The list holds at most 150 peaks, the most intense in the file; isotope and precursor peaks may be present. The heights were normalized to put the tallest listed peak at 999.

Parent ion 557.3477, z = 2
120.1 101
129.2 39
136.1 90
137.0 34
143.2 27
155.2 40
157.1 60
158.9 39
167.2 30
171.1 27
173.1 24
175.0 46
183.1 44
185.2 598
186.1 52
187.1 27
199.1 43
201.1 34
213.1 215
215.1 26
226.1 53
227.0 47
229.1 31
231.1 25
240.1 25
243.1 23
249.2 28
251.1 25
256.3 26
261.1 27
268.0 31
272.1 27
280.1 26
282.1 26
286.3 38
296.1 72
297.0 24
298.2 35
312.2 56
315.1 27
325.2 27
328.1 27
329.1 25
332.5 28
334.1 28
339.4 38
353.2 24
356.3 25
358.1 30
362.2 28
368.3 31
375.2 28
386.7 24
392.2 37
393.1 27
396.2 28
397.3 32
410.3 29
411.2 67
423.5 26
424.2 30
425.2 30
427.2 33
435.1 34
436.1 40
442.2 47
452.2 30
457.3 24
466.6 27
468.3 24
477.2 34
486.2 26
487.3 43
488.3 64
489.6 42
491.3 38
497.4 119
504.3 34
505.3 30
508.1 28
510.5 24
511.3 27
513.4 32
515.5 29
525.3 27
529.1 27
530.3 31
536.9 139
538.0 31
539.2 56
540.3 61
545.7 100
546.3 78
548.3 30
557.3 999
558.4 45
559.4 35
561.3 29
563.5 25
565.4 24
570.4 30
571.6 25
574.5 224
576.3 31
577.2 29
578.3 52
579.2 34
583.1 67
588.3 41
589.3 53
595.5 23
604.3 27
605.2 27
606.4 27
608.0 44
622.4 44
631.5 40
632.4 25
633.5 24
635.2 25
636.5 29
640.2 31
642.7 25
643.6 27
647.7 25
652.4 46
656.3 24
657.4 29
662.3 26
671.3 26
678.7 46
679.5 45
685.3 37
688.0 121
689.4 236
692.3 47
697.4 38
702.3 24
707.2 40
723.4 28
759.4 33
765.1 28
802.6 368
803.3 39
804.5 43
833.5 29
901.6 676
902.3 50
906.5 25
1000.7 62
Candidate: LVVLDYIIR[+10.0083] (confidence 99%)
PTMs: a heavy SILAC label on R9
Formula: C47[13C]6H90N8[15N]4O13
Calculated mass: 1112.6833 Da
Backbone bonds with an ion: 7 of 8
Taxon: Homo sapiens
Observed mass: 1112.681 Da
Residues whose order the peaks leave open: I8-R9
Ion assignments: 298.2 y2, 411.2 y3, 574.5 y4, 689.4 y5, 802.6 y6, 901.6 y7, 1000.7 y8, 213.1 b2, 312.2 b3, 540.3 b5, 185.2 y1 or a2, 136.1 imm. Y

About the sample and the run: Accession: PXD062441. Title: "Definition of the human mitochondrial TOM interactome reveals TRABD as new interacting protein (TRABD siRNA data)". The sample was prepared from Homo sapiens. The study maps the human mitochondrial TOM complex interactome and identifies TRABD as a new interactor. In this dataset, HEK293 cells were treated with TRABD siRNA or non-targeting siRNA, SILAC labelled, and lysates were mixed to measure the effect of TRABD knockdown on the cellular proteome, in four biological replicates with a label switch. The sample: strain: HEK293 Flp-In T-REx; material: whole cell lysate; medium: SILAC DMEM high glucose with 10% dialyzed FBS; time: 72 h after siRNA transfection; silac mix: TRABD siRNA versus non-targeting siRNA. Enzyme used for proteolysis: trypsin. Fragmentation was carried out by HCD, with Orbitrap Ascend as the instrument. Fragments were measured at unit resolution, so match them within 0.5 m/z.